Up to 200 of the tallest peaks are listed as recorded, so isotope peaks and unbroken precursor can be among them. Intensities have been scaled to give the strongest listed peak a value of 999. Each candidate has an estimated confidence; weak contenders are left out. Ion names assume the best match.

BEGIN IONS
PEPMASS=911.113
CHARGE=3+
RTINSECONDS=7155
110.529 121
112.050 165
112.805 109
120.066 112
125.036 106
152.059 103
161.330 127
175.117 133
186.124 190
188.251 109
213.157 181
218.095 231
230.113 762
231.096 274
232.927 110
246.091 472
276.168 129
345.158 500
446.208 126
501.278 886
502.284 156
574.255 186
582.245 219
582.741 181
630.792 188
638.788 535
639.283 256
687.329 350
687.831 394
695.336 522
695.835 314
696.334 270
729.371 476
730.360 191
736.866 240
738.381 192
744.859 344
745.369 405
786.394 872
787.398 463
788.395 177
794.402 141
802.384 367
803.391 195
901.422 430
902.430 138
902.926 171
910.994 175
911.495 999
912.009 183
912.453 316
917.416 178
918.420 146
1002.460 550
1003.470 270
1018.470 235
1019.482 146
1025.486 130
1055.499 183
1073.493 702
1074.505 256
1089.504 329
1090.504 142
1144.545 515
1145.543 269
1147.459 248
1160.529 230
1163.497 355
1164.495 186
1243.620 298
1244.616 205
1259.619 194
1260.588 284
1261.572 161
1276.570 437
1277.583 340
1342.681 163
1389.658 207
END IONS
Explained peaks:
501.278: y4
786.394: y7
230.113: int. QT
1073.493: y10
1002.460: y9
1144.545: y11
345.158: b3
729.371: y6
246.091: b2
787.398: y7 isotope
1276.570: b13
901.422: y8
1163.497: b12
1277.583: b13 isotope
1243.620: y12
1003.470: y9 isotope
1145.543: y11 isotope
1074.505: y10 isotope
218.095: a2
1389.658: b14
1244.616: y12 isotope
1164.495: b12 isotope
1055.499: y10-H2O
788.395: y7 2nd isotope
1342.681: y13
502.284: y4 isotope
902.430: y8 isotope
175.117: y1
276.168: y2
446.208: b4
What it could be: {"NMVTGAAQM[Oxidation]DGAIIVVAATDGPMPQTR": "firm"}
Formula: C113H191N33O39S3 | Calculated monoisotopic mass: 2730.3139 Da | Share of listed intensity explained: 49% | Bond coverage: 16 of 26 | Residues the ladder does not order: N1-M2, G5-A12, P22-M23, P24-Q25

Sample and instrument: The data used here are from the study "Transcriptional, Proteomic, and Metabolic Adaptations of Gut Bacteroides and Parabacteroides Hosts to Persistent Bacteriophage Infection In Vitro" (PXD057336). Proteins were digested with trypsin. Data were collected with HCD fragmentation on Orbitrap Exploris 480.